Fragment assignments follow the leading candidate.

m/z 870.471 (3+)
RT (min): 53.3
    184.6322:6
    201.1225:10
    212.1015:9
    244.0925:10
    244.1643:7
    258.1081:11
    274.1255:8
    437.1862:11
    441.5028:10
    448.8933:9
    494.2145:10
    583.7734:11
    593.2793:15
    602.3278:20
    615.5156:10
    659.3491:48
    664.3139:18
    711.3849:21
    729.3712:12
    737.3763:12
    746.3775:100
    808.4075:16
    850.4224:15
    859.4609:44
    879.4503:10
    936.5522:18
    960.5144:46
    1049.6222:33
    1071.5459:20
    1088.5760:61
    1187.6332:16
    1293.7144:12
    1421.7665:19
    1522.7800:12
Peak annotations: {"y5": 602.33, "y6": 659.35, "y7": 746.38, "y8": 859.46, "y9": 960.51, "y10": 1088.58, "y11": 1187.63, "y19++": 1071.55, "b8": 936.55, "b9": 1049.62, "b12": 1421.77, "b12++": 711.38, "LS internal": 201.12, "EN internal": 244.09, "QE internal": 258.11}
Interpretation: KPLQIENIIDQEVQTLSGGELQR picked at isotope +1
Posterior probability: 0.90
Molecular formula: C112H190N32O39
Share of listed intensity explained: 69%
Cleavages seen: 10 of 22
Organism: Homo sapiens
Observed mass: 2608.391 Da (M+1 peak)
Order not fixed by the main ion series: K1-Q4, I5-I8, D10-E12, G19-R23

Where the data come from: The sample was sourced from Homo sapiens. Experimental condition: run type: fraction series; strain: MHCC97H; material: cells; health: hepatocellular carcinoma; method: Q Exactive, data-dependent LC-MS/MS; fraction: fraction 7. The fragmentation method was HCD.